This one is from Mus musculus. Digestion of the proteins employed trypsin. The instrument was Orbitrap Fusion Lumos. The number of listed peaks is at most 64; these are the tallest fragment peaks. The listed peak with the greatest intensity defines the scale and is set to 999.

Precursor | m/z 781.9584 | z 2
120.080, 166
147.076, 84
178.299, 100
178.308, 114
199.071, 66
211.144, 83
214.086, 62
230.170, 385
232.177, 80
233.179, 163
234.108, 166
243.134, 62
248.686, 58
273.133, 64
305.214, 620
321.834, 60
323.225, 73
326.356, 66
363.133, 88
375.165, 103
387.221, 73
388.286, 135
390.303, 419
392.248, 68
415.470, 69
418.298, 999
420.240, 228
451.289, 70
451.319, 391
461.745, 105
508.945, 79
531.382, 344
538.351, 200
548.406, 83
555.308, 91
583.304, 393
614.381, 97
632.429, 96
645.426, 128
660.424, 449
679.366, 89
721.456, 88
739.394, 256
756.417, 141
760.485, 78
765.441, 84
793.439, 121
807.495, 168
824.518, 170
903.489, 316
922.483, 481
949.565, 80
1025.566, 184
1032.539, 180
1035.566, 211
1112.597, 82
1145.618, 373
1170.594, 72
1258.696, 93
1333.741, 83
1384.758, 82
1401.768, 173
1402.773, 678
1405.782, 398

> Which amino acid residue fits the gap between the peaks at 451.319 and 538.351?
The gap equals 87.032 and corresponds to serine (S), which has a residue mass of 87.032.

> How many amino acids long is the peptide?
The peptide is 7 residues long.

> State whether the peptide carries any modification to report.
Yes. To report: a TMTpro tag on the N-terminus, dioxidation on W5 and a TMTpro tag on K7.

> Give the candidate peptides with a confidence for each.
(+304.21)-ILEFW(+31.99)SK(+304.21)
Assignment confidence: 90%
Other contenders: none

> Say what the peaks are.
451.319 -> y1, 538.351 -> y2, 756.417 -> y3, 903.489 -> y4, 1032.539 -> y5, 1145.618 -> y6, 418.298 -> b1, 531.382 -> b2, 660.424 -> b3, 807.495 -> b4, 1025.566 -> b5, 1112.597 -> b6, 739.394 -> y3-NH3, 390.303 -> a1, 632.429 -> a3, 243.134 -> int LE, 120.080 -> Imm-F, 305.214 -> tag ion

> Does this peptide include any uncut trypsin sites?
No site was missed.

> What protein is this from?
Isoleucine--tRNA ligase, cytoplasmic (Iars1, Q8BU30), residues 18 to 24.